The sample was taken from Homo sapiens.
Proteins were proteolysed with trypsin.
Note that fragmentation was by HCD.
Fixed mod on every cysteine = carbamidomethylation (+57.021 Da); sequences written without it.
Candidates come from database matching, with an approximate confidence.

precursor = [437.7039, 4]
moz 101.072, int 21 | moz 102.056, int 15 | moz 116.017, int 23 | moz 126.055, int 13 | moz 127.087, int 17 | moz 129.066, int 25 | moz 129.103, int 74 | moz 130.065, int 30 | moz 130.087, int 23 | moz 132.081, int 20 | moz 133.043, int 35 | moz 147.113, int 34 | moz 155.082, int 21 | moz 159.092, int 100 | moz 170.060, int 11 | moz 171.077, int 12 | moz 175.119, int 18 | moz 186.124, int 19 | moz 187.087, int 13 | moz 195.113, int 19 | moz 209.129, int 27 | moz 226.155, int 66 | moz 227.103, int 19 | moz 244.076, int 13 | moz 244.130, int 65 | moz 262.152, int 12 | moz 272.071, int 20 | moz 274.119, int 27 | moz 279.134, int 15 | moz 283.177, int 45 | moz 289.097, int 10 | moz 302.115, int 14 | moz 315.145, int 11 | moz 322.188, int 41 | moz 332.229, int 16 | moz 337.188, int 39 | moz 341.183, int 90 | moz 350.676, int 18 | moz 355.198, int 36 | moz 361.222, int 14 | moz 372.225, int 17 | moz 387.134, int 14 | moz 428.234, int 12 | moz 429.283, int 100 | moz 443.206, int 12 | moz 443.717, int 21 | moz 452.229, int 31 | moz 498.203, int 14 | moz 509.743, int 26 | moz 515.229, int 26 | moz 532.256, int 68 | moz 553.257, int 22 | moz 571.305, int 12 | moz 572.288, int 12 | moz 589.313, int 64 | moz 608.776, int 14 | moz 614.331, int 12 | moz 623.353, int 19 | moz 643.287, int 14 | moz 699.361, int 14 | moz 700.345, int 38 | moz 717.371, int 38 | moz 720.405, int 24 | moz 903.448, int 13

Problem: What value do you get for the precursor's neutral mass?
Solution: M = (m/z − 1.00728) × 4 = 1746.786 Da.

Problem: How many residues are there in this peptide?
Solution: Residue count: 14.

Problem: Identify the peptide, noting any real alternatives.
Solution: KPECQSDWQCPGKK
Reliability: 99%

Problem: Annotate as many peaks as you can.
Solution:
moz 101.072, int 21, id immonium Q | moz 102.056, int 15, id immonium E | moz 116.017, int 23, id unassigned | moz 126.055, int 13, id unassigned | moz 127.087, int 17, id internal PG-CO | moz 129.066, int 25, id unassigned | moz 129.103, int 74, id y_1-H2O+ | moz 130.065, int 30, id unassigned | moz 130.087, int 23, id y_1-NH3+ | moz 132.081, int 20, id unassigned | moz 133.043, int 35, id immonium C(cam) | moz 147.113, int 34, id y_1+ | moz 155.082, int 21, id internal PG | moz 159.092, int 100, id immonium W | moz 170.060, int 11, id unassigned | moz 171.077, int 12, id unassigned | moz 175.119, int 18, id unassigned | moz 186.124, int 19, id internal GK | moz 187.087, int 13, id unassigned | moz 195.113, int 19, id unassigned | moz 209.129, int 27, id b_2-NH3+ | moz 226.155, int 66, id b_2+ | moz 227.103, int 19, id internal PE | moz 244.076, int 13, id unassigned | moz 244.130, int 65, id unassigned | moz 262.152, int 12, id unassigned | moz 272.071, int 20, id unassigned | moz 274.119, int 27, id internal DW-CO | moz 279.134, int 15, id unassigned | moz 283.177, int 45, id internal PGK | moz 289.097, int 10, id internal CQ | moz 302.115, int 14, id internal DW | moz 315.145, int 11, id internal WQ | moz 322.188, int 41, id unassigned | moz 332.229, int 16, id y_3+ | moz 337.188, int 39, id b_3-H2O+ | moz 341.183, int 90, id unassigned | moz 350.676, int 18, id y_6-NH3++ | moz 355.198, int 36, id b_3+ | moz 361.222, int 14, id unassigned | moz 372.225, int 17, id unassigned | moz 387.134, int 14, id internal PEC | moz 428.234, int 12, id unassigned | moz 429.283, int 100, id y_4+ | moz 443.206, int 12, id internal CPGK | moz 443.717, int 21, id y_7-NH3++ | moz 452.229, int 31, id y_7++ | moz 498.203, int 14, id b_4-NH3+ | moz 509.743, int 26, id y_8++ | moz 515.229, int 26, id b_4+ | moz 532.256, int 68, id unassigned | moz 553.257, int 22, id y_9++ | moz 571.305, int 12, id unassigned | moz 572.288, int 12, id y_5-NH3+ | moz 589.313, int 64, id y_5+ | moz 608.776, int 14, id y_10-NH3++ | moz 614.331, int 12, id unassigned | moz 623.353, int 19, id unassigned | moz 643.287, int 14, id b_5+ | moz 699.361, int 14, id unassigned | moz 700.345, int 38, id y_6-NH3+ | moz 717.371, int 38, id y_6+ | moz 720.405, int 24, id unassigned | moz 903.448, int 13, id y_7+

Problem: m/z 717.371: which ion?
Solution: The identity of the m/z 717.371 peak is y_6+: the last 6 residues (QCPGKK), charge 1+.